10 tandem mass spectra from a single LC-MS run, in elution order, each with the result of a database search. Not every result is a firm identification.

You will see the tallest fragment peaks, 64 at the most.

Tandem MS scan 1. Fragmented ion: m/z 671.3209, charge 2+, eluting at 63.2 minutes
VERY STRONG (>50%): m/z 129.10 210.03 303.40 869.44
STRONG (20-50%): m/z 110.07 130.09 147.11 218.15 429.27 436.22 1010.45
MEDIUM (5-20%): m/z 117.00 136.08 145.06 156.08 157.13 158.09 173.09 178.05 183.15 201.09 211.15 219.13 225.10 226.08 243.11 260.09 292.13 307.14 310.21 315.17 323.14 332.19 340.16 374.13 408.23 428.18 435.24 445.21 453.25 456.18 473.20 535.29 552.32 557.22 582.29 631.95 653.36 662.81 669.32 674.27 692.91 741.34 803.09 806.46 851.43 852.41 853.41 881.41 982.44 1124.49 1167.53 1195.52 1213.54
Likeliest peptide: SGDNVTVSVENAK, carrying a sodium ion in place of a proton (+21.982 Da) at an undetermined site
Conf.: 90%
Ions assigned:
  147.11 y1
  218.15 y2
  332.19 y3
  582.29 y5
  669.32 y6
  869.44 y8
  145.06 b2
  260.09 b3
  374.13 b4
  473.20 b5
  1010.45 b10
  1124.49 b11
  1195.52 b12
  129.10 y1-H2O
  130.09 y1-NH3
  315.17 y3-NH3
  851.43 y8-H2O
  852.41 y8-NH3
  456.18 b5-NH3
  557.22 b6-NH3
  445.21 a5
  982.44 a10
  1167.53 a12
  662.81 precursor-NH3++

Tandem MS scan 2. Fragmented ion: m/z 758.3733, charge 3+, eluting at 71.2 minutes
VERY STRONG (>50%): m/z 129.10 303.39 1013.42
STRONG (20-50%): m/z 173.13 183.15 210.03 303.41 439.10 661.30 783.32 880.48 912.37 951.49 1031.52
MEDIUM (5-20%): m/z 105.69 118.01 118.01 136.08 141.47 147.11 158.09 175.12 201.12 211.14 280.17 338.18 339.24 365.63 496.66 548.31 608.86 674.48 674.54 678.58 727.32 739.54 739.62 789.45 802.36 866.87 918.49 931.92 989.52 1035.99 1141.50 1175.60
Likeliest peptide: LSPLKEANNYKTEGNNC[+57.0215]YR as its M+2 isotope
Conf.: 99%
PTMs: carbamidomethylation on C17
Bond coverage: 9 of 18
Ions assigned:
  175.12 y1
  338.18 y2
  783.32 y6
  912.37 y7
  1013.42 y8
  1141.50 y9
  802.36 y13++
  866.87 y14++
  1035.99 y17++
  201.12 b2
  158.09 y1-NH3
  280.17 b3-H2O
  173.13 a2
  339.24 int PLK
  136.08 imm(Y)

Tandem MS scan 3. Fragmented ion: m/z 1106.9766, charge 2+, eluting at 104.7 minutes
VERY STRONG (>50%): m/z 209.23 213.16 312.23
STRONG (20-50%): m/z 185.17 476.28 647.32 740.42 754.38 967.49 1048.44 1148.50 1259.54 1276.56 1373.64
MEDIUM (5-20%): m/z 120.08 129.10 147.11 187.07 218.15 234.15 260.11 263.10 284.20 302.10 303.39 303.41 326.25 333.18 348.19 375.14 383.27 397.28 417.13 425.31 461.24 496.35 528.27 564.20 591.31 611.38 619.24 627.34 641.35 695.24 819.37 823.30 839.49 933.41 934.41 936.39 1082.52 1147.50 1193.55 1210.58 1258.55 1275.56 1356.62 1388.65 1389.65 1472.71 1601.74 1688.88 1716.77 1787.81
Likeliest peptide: FDGEDMQIQVDNGDWQDAK as its M+2 isotope
Conf.: 99%
PTMs: none
Bond coverage: 14 of 18
Ions assigned:
  147.11 y1
  218.15 y2
  333.18 y3
  461.24 y4
  647.32 y5
  819.37 y7
  933.41 y8
  1048.44 y9
  1147.50 y10
  1275.56 y11
  1388.65 y12
  263.10 b2
  564.20 b5
  695.24 b6
  823.30 b7
  936.39 b8
  129.10 y1-H2O
  1258.55 y11-NH3
  302.10 int DGE
  375.14 int DMQ
  417.13 int DGED
  120.08 imm(F)
  934.41 y8 isotope
  1148.50 y10 isotope
  1276.56 y11 isotope
  1389.65 y12 isotope

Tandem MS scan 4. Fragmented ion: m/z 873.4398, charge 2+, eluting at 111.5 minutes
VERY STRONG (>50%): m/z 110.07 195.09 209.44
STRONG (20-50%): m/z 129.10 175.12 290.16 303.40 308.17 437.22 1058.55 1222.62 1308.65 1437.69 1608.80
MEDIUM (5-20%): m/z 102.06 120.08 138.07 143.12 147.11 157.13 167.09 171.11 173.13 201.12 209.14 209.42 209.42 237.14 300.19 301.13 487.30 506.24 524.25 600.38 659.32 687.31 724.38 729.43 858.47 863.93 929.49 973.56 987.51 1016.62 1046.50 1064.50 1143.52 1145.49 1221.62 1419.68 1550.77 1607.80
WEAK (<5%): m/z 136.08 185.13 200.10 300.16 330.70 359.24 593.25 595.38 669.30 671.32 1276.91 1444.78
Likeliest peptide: HGIESYAEEEIQAIR as its M+1 isotope
Conf.: 99%
PTMs: none
Bond coverage: 13 of 14
Ions assigned:
  175.12 y1
  359.24 y3
  487.30 y4
  600.38 y5
  729.43 y6
  858.47 y7
  987.51 y8
  1058.55 y9
  1221.62 y10
  1308.65 y11
  1437.69 y12
  1550.77 y13
  1607.80 y14
  195.09 b2
  308.17 b3
  437.22 b4
  524.25 b5
  687.31 b6
  1145.49 b10
  1419.68 y12-H2O
  290.16 b3-H2O
  506.24 b5-H2O
  669.30 b6-H2O
  167.09 a2
  659.32 a6
  863.93 precursor-H2O++
  143.12 int GI-CO
  157.13 int AI-CO
  171.11 int GI
  185.13 int AI
  200.10 int QA
  300.16 int GIE
  102.06 imm(E)
  110.07 imm(H)
  136.08 imm(Y)
  1222.62 y10 isotope
  1608.80 y14 isotope

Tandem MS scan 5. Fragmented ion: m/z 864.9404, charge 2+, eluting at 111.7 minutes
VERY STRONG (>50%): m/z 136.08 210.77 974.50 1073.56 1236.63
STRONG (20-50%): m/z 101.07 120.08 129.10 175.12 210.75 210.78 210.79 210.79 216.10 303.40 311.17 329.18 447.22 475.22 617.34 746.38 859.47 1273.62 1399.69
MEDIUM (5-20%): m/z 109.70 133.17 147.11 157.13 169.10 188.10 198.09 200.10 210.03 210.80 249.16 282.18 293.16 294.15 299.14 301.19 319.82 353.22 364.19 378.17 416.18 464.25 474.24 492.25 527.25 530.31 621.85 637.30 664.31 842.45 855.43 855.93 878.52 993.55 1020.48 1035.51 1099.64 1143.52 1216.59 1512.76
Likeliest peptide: QSLYYVDLESAGINR as its M+1 isotope
Conf.: 99%
PTMs: none
Bond coverage: 10 of 14
Ions assigned:
  175.12 y1
  530.31 y5
  617.34 y6
  746.38 y7
  859.47 y8
  974.50 y9
  1073.56 y10
  1236.63 y11
  1399.69 y12
  1512.76 y13
  216.10 b2
  329.18 b3
  492.25 b4
  842.45 y8-NH3
  198.09 b2-H2O
  311.17 b3-H2O
  474.24 b4-H2O
  475.22 b4-NH3
  637.30 b5-H2O
  101.07 a1
  188.10 a2
  301.19 a3
  464.25 a4
  855.43 precursor-H2O++
  364.19 int SLY
  378.17 int YVD
  136.08 imm(Y)
  855.93 precursor-H2O++ isotope

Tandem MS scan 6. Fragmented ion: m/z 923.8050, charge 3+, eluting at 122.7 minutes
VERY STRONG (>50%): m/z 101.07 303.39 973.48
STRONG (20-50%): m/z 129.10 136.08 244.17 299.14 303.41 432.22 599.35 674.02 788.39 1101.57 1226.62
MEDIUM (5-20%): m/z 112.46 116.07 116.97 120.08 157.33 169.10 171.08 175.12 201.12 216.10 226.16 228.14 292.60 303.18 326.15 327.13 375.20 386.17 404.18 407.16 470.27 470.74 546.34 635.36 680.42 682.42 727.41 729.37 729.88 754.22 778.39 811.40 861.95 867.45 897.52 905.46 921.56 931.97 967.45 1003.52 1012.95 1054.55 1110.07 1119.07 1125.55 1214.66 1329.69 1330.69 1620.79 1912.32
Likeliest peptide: STQSQQFVQIYQDLKGQGALDEQR as its M+2 isotope
Conf.: 50%
Alternatives: STQSQQ[+0.9840]FVQIYQDLKGQGALDEQR as its M+1 isotope [30%]; STQSQQFVQ[+0.9840]IYQDLKGQGALDEQR as its M+1 isotope [10%]
Deamidation and a 13C precursor both add about 1 Da.
Ions assigned for the first candidate:
  175.12 y1
  303.18 y2
  432.22 y3
  788.39 y7
  973.48 y9
  1101.57 y10
  1214.66 y11
  1329.69 y12
  729.37 y13++
  1620.79 y14
  867.45 y15++
  1054.55 y18++
  404.18 b4
  1110.07 y19-NH3++
  171.08 b2-H2O
  299.14 b3-H2O
  386.17 b4-H2O
  375.20 int QFV
  407.16 int YQD
  101.07 imm(Q)
  120.08 imm(F)
  136.08 imm(Y)
  1330.69 y12 isotope

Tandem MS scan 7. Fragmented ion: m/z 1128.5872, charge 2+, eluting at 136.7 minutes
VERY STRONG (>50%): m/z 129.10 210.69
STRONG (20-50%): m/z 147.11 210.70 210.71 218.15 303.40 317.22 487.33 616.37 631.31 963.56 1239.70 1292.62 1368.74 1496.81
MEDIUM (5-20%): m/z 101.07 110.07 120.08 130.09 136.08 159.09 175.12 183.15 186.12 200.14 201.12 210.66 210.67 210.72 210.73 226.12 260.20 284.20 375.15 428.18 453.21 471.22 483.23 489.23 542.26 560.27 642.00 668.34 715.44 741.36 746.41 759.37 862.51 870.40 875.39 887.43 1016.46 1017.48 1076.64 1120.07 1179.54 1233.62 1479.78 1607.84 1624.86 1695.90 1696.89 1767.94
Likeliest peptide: GKSSEAAQQEYITFVEGLVAK as its M+1 isotope
Conf.: 99%
PTMs: none
Bond coverage: 16 of 20
Ions assigned:
  147.11 y1
  218.15 y2
  317.22 y3
  487.33 y5
  616.37 y6
  715.44 y7
  862.51 y8
  963.56 y9
  1076.64 y10
  1239.70 y11
  1368.74 y12
  1496.81 y13
  1624.86 y14
  1695.90 y15
  186.12 b2
  489.23 b5
  560.27 b6
  631.31 b7
  759.37 b8
  887.43 b9
  1016.46 b10
  1179.54 b11
  1292.62 b12
  129.10 y1-H2O
  130.09 y1-NH3
  200.14 y2-H2O
  201.12 y2-NH3
  1479.78 y13-NH3
  1607.84 y14-NH3
  471.22 b5-H2O
  542.26 b6-H2O
  741.36 b8-H2O
  870.40 b9-NH3
  284.20 int LVA
  375.15 int SSEA
  101.07 imm(Q)
  120.08 imm(F)
  136.08 imm(Y)

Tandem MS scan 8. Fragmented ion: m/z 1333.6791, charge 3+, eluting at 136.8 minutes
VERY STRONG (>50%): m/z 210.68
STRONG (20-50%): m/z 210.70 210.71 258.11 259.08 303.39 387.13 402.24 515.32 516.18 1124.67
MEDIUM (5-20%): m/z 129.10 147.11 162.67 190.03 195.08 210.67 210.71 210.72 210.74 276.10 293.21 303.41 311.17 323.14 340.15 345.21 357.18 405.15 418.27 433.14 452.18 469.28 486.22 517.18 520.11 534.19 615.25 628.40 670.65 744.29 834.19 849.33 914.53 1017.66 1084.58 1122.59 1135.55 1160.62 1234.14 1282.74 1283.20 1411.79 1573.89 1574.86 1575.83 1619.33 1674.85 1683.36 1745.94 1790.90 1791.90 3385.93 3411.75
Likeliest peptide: EM[+15.9949]QEVESNLQEVVFDHLHATAYQ[+0.9840]GTPLGQTILGPTK as its M+1 isotope
Conf.: 75%
Alternatives: EM[+15.9949]QEVESN[+0.9840]LQEVVFDHLHATAYQGTPLGQTILGPTK as its M+1 isotope [5%]; EM[+15.9949]QEVESNLQEVVFDHLHATAYQGTPLGQTILGPTK as its M+2 isotope [5%]
Deamidation and a 13C precursor both add about 1 Da.
Ions assigned for the first candidate:
  147.11 y1
  345.21 y3
  402.24 y4
  515.32 y5
  628.40 y6
  914.53 y9
  1124.67 y11
  1282.74 y13
  1411.79 y14
  1574.86 y15
  1234.14 y23++
  1683.36 y31++
  405.15 b3
  534.19 b4
  849.33 b7
  129.10 y1-H2O
  1674.85 y31-NH3++
  259.08 b2-H2O
  387.13 b3-H2O
  516.18 b4-H2O
  615.25 b5-H2O
  744.29 b6-H2O
  357.18 int QEV
  486.22 int QEVE

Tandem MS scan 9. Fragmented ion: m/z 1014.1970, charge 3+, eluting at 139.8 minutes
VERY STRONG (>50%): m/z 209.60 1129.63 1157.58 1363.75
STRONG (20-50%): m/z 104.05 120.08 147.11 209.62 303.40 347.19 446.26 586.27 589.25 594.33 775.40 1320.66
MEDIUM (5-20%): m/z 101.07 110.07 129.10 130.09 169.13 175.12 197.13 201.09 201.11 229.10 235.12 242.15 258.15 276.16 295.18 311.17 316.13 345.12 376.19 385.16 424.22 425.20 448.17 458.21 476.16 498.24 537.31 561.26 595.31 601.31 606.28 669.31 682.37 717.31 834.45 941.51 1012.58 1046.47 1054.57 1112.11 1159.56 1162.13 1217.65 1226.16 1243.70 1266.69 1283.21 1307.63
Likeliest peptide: MPSC[+57.0215]LQTIDLFLQQPHPVVASMVVAEK as its M+2 isotope
Conf.: 90%
Alternatives: MPSC[+57.0215]LQTIDLFLQ[+0.9840]QPHPVVASMVVAEK as its M+1 isotope [5%]
Deamidation and a 13C precursor both add about 1 Da.
PTMs: carbamidomethylation on C4
Bond coverage: 16 of 26
Ions assigned for the first candidate:
  147.11 y1
  276.16 y2
  347.19 y3
  446.26 y4
  834.45 y8
  1129.63 y11
  1266.69 y12
  1363.75 y13
  682.37 y13++
  1054.57 y19++
  229.10 b2
  316.13 b3
  476.16 b4
  589.25 b5
  717.31 b6
  1046.47 b9
  1159.56 b10
  129.10 y1-H2O
  130.09 y1-NH3
  258.15 y2-H2O
  201.11 a2
  448.17 a4
  561.26 a5
  345.12 int PSC[+57.0215]
  376.19 int DLF
  458.21 int PSC[+57.0215]L
  586.27 int PSC[+57.0215]LQ
  101.07 imm(Q)
  104.05 imm(M)
  110.07 imm(H)
  120.08 imm(F)

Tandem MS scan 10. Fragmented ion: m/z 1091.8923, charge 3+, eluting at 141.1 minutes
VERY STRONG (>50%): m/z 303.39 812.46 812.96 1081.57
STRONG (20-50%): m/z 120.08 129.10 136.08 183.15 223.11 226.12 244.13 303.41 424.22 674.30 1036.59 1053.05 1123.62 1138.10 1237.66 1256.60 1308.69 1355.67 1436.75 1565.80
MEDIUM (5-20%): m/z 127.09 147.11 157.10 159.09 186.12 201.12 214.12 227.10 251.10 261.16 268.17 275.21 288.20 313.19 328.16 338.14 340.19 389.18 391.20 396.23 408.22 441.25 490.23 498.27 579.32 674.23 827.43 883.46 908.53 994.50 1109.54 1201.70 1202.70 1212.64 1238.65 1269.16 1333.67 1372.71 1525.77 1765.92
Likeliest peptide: GVSYSIEDFLGPLETVEQANSGASYAQALKK as its M+1 isotope
Conf.: 99%
PTMs: none
Bond coverage: 17 of 30
Ions assigned:
  147.11 y1
  275.21 y2
  908.53 y8
  1036.59 y10
  1123.62 y11
  1237.66 y12
  1308.69 y13
  1436.75 y14
  1565.80 y15
  1765.92 y17
  883.46 y17++
  1053.05 y20++
  1081.57 y21++
  1138.10 y22++
  1269.16 y24++
  1333.67 y25++
  157.10 b2
  244.13 b3
  226.12 b3-H2O
  389.18 b4-H2O
  129.10 a2
  268.17 int LGP
  313.19 int QAL
  338.14 int SYS
  340.19 int PLE
  120.08 imm(F)
  136.08 imm(Y)

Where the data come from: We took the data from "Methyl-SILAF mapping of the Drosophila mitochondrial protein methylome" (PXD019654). The sample was sourced from Drosophila melanogaster. Digest: trypsin. Peptide fragmentation: HCD.